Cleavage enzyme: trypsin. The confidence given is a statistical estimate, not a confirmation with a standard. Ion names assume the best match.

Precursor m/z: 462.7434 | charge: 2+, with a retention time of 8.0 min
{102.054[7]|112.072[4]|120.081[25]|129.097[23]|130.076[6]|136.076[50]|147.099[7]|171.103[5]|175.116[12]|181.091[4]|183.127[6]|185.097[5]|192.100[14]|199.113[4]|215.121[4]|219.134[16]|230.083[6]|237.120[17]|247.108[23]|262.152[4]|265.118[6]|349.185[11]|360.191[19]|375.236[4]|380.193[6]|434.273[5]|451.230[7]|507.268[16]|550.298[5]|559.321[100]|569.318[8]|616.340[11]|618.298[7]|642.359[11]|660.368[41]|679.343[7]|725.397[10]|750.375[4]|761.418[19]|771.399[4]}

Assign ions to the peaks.
y5 at 559.32 | imm Y at 136.08 | y6 at 660.37 | b2-H2O at 247.11 | y7 at 761.42 | a2 at 237.12 | y1 at 175.12 | y3 at 349.19 | y6-H2O at 642.36 | b2 at 265.12 | y2 at 262.15 | b7 at 750.38

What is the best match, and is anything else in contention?
YTTPLSSR (very strong)